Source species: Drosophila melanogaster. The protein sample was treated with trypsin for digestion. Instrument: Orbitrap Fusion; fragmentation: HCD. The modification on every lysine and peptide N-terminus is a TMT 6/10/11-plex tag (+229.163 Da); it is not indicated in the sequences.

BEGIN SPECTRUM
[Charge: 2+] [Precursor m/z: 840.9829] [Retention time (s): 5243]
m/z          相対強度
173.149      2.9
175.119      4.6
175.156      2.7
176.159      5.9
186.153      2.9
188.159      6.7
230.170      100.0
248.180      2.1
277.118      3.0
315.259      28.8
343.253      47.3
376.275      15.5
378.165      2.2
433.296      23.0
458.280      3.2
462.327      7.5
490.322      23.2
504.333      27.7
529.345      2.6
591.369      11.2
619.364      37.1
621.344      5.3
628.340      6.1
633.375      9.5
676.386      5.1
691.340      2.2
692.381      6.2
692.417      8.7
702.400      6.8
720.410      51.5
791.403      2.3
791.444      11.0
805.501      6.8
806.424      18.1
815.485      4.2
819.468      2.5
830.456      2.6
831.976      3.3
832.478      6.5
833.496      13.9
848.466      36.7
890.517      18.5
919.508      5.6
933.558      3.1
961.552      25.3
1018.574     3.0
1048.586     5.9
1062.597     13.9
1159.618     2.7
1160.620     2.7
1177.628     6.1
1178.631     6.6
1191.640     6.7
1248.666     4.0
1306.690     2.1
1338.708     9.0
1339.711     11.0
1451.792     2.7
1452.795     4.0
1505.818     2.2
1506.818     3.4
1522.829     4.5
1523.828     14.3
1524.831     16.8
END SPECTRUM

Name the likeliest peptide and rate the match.
LFETLGASEAGK
Confidence: 99%

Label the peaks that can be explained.
y1 +K = 376.275; y2 +G = 433.296; y3 +A = 504.333; y4 +E = 633.375; y6 +AS = 791.444; y7 +G = 848.466; y9 +TL = 1062.597; y10 +E = 1191.640; y11 +F = 1338.708; b1 +L = 343.253; b2 +F = 490.322; b3 +E = 619.364; b4 +T = 720.410; b5 +L = 833.496; b6 +G = 890.517; b7 +A = 961.552; b8 +S = 1048.586; b9 +E = 1177.628; b10 +A = 1248.666; y7-H2O = 830.456; b4-H2O = 702.400; b5-H2O = 815.485; b9-H2O = 1159.618; a1 = 315.259; a2 = 462.327; a3 = 591.369; a4 = 692.417; a5 = 805.501; a7 = 933.558; precursor-H2O^2 = 831.976; internal FE = 277.118; internal FET = 378.165; tag ion = 230.170; precursor-H2O^2+i = 832.478; b9-H2O+i = 1160.620; b9+i = 1178.631; y11+i = 1339.711

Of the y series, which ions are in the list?
y1, y2, y3, y4, y6, y7, y9, y10 and y11.